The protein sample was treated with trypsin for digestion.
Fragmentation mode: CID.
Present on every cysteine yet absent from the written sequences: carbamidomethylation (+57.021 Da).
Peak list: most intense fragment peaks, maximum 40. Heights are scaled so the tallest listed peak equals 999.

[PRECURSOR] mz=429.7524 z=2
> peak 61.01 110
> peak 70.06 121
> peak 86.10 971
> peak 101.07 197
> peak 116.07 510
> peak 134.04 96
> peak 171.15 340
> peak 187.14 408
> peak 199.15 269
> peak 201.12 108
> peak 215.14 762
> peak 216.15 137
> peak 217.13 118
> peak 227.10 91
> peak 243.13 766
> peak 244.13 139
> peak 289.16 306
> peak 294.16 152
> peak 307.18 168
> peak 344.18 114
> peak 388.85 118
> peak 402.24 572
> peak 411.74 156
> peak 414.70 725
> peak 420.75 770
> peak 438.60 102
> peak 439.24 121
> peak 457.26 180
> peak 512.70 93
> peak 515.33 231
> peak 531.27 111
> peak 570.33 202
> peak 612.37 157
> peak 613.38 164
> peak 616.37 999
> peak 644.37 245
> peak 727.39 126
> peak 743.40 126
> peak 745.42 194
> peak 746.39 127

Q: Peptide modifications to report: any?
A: Negative.

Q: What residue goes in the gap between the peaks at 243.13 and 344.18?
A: The step is 101.05; threonine (T) has residue mass 101.05 and matches it.

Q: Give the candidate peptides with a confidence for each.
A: LETIIGGR
Probability: 99%

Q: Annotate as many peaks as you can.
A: {"616.37": "y6", "86.10": "L/I immonium", "420.75": "parent-H2O^2+", "243.13": "b2", "215.14": "a2", "402.24": "y4", "289.16": "y3", "515.33": "y5", "570.33": "b5", "745.42": "y7", "457.26": "b4", "344.18": "b3"}

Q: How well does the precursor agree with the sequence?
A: Calculated m/z 429.7558 implies an error of -7.9 ppm.

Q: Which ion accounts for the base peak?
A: The signal at m/z 616.37 corresponds to y6, namely the last 6 residues (TIIGGR), charge 1+.

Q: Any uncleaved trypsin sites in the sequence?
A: No missed sites.